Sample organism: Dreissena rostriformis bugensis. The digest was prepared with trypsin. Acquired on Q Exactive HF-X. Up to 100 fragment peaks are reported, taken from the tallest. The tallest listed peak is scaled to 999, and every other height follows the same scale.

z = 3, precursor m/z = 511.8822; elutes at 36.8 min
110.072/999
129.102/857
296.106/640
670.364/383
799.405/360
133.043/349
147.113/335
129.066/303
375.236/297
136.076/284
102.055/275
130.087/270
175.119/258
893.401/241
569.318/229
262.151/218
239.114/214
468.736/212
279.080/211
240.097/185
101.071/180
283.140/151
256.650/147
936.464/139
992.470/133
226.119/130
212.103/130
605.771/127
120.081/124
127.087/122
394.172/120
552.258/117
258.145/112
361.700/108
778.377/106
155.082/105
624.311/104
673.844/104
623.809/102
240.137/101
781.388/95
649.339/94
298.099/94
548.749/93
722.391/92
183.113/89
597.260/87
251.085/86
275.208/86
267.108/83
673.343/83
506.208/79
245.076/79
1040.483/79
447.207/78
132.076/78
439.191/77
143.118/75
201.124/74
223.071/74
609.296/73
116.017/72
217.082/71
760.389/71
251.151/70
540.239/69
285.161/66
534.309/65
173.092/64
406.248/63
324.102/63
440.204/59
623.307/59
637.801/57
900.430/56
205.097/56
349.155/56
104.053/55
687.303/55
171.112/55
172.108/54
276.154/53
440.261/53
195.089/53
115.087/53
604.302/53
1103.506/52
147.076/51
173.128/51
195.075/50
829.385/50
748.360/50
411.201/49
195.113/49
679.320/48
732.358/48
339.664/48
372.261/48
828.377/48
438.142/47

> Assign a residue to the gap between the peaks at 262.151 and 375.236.
Gap of 113.085 observed, consistent with residue mass 113.084 for leucine or isoleucine (L/I).

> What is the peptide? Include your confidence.
C[+57.0215]YNC[+57.0215]HETGHISR
Certainty: almost certain

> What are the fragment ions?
{"y1": 175.119, "y2": 262.151, "y3": 375.236, "y4++": 256.650, "y5": 569.318, "y5++": 285.161, "y6": 670.364, "y7": 799.405, "y8": 936.464, "y8++": 468.736, "y9++": 548.749, "y10++": 605.771, "y11++": 687.303, "b2": 324.102, "b3": 438.142, "y5-H2O++": 276.154, "y7-H2O": 781.388, "y9-NH3++": 540.239, "y10-NH3++": 597.260, "a1": 133.043, "a2": 296.106, "prec-NH3+++": 506.208, "Imm-E": 102.055, "Imm-H": 110.072, "Imm-Y": 136.076}

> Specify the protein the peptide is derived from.
CCHC-type domain-containing protein (DPMN_000110, A0A9D4RP81, Dreissena polymorpha), residues 112 to 123.